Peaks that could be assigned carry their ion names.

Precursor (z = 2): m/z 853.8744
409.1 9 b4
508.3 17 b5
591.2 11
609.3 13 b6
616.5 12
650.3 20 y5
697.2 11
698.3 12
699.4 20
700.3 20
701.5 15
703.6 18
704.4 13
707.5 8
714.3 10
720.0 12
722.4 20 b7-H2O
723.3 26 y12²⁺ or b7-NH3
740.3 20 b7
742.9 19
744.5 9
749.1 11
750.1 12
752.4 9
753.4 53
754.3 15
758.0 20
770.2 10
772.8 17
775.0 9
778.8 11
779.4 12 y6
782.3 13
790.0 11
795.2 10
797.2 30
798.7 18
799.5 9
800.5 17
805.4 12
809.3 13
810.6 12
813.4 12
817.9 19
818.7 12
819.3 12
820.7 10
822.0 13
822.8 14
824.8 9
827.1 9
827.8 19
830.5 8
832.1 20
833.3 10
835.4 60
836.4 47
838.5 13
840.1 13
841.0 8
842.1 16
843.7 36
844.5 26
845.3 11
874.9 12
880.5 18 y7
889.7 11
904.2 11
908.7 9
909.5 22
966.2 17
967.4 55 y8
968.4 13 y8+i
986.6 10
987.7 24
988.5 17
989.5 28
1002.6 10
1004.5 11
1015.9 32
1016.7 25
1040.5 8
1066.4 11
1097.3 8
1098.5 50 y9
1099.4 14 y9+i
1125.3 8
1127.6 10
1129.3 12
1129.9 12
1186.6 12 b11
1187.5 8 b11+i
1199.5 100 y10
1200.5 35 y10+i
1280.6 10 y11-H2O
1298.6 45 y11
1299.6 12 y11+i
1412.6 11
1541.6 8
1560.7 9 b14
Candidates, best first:
1. GFGFVTMSTEEEMNK (99%)
PTMs: none | Molecular formula: C73H111N17O26S2 | Monoisotopic mass: 1705.7328 Da | Mass error: +0.9 ppm | Intensity explained: 30% | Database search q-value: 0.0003 | Protein match: RRM domain-containing protein (KP509_23G030100, A0A8T2S0Q3) | Position in protein: 253-267 | Neutral mass: 1705.734 Da | Order not fixed by the main ion series: G1-F4, E12-N14

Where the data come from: Sample: Ceratopteris richardii. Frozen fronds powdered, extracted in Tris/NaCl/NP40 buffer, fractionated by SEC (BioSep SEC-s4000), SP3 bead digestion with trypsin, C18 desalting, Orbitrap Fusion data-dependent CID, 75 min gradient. Sample details: run type: fraction series; material: frond extract; extract: native extract, size exclusion chromatography. Cleavage enzyme: trypsin. Measurements were performed with Orbitrap Fusion as the instrument. MS2 resolution: low (0.5 m/z tolerance).